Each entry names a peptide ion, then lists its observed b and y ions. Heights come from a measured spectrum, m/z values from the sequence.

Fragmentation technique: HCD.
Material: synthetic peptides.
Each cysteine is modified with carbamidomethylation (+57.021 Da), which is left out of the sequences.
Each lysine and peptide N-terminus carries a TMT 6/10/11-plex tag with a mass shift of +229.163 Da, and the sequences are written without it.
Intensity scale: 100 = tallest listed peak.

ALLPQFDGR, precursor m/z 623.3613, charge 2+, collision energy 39
175.119 13 y1
232.140 100 y2
301.207 33 b1
347.167 2 y3
414.291 58 b2
494.236 3 y4
527.375 64 b3
719.347 23 y6
752.487 10 b5
832.431 6 y7
899.555 2 b6
945.515 8 y8
1014.582 9 b7

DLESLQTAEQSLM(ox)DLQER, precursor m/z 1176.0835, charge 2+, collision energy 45
175.119 37 y1
304.162 7 y2
345.197 100 b1
432.220 7 y3
458.281 30 b2
545.304 59 y4
587.324 58 b3
660.331 8 y5
674.356 52 b4
787.440 20 b5
915.498 20 b6
1016.546 7 b7
1087.583 5 b8
1216.626 5 b9
1344.684 1 b10

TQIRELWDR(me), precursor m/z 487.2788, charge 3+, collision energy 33
189.135 70 y1
302.166 1 y4++
304.162 7 y2
331.218 5 b1
364.734 14 b4++
429.256 7 b5++
444.738 2 y6++
459.276 32 b2
485.798 7 b6++
490.241 25 y3
501.280 3 y7++
572.361 7 b3
578.837 8 b7++
603.325 16 y4
636.351 100 b8++
732.367 17 y5

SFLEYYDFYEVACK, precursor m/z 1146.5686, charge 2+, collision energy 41
317.202 64 b1
376.276 35 y1
464.271 65 b2
536.306 37 y2
577.355 38 b3
607.344 40 y3
706.412 100 y4
835.455 8 y5
869.461 33 b5
998.518 4 y6
1032.524 7 b6
1145.586 6 y7
1147.551 46 b7
1260.613 5 y8
1294.619 6 b8
1457.683 7 b9

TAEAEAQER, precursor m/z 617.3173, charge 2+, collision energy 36
175.119 86 y1
304.162 8 y2
331.218 33 b1
402.255 16 b2
432.220 7 y3
503.257 69 y4
531.298 47 b3
602.335 37 b4
632.300 7 y5
703.337 41 y6
731.377 100 b5
802.414 52 b6
832.380 18 y7
903.417 41 y8
930.473 29 b7
1059.516 31 b8

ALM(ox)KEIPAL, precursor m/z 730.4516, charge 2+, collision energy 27
300.192 23 y3
301.207 5 b1
413.276 2 y4
414.291 3 b2
459.796 1 b4++
524.317 17 b5++
580.352 2 y8++
580.859 100 b6++
629.386 6 b7++
664.904 22 b8++
1047.627 2 b5
1159.696 1 y8
1160.711 8 b6

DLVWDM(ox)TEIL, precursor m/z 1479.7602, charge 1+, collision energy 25
345.197 14 b1
458.281 23 b2
557.350 77 b3
743.429 46 b4
858.456 100 b5
923.418 4 y7
1005.491 23 b6
1106.539 24 b7
1135.570 3 y9
1235.582 56 b8
1348.666 93 b9

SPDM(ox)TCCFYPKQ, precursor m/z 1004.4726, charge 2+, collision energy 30
317.202 47 b1
504.334 4 y2
529.282 49 b3
601.387 100 y3
676.317 4 b4
764.450 22 y4
777.365 3 b5
846.375 12 y11++
911.519 8 y5
931.438 20 b11++
937.396 3 b6
1071.549 7 y6
1097.426 2 b7
1231.580 14 y7
1244.495 9 b8
1332.628 5 y8
1407.558 16 b9
1479.663 7 y9
1691.743 7 y11

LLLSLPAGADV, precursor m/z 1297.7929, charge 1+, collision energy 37
233.113 4 y2
343.254 68 b1
432.209 2 y5
456.338 84 b2
529.262 14 y6
569.422 71 b3
642.346 2 y7
656.454 100 b4
769.539 16 b5
866.591 2 b6

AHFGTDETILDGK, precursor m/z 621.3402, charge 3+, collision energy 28
321.682 3 b4++
331.208 3 y4++
372.206 3 b5++
376.276 6 y1
429.719 33 b6++
433.297 59 y2
438.266 9 b2
494.240 42 b7++
544.764 100 b8++
548.324 94 y3
585.335 5 b3
601.306 23 b9++
642.356 3 b4
657.848 8 b10++
661.408 88 y4
715.362 12 b11++
743.404 3 b5
774.492 14 y5
858.431 5 b6
875.540 6 y6
987.473 5 b7
1088.521 8 b8
1201.605 3 b9

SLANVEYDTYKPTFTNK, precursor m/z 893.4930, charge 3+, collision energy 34
317.202 34 b1
376.276 74 y1
430.286 20 b2
490.319 12 y2
501.323 23 b3
591.366 20 y3
615.366 32 b4
647.400 26 y7++
714.435 21 b5
728.932 9 y8++
738.435 11 y4
779.456 74 y9++
836.969 5 y10++
839.482 8 y5
843.477 27 b6
871.972 91 b11++
918.501 16 y11++
936.535 100 y6
983.022 14 y12++
1006.541 9 b7
1089.578 8 y14++
1121.568 33 b8
1125.096 6 y15++
1222.615 7 b9
1293.793 5 y7

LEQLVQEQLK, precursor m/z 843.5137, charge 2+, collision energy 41
343.254 44 b1
376.276 45 y1
472.297 68 b2
489.360 20 y2
600.355 100 b3
617.418 18 y3
713.440 64 b4
746.461 15 y4
812.508 33 b5
874.520 13 y5
940.567 16 b6
973.588 9 y6
1069.609 12 b7
1086.672 7 y7
1197.668 6 b8
1214.731 2 y8
1310.752 1 b9
1343.773 2 y9

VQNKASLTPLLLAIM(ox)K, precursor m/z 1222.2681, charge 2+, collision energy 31
329.239 17 b1
376.276 100 y1
457.297 13 b2
523.311 31 y2
650.903 8 b8++
707.432 20 y4
755.971 12 b10++
812.514 23 b11++
820.516 16 y5
869.056 26 b12++
904.574 52 b13++
928.598 22 b4
933.600 10 y6
961.116 18 b14++
994.123 10 y14++
999.635 29 b5
1058.152 27 y15++
1086.667 12 b6
1143.737 46 y8
1199.751 36 b7
1244.785 14 y9
1300.799 61 b8
1737.104 19 b12
1808.141 10 b13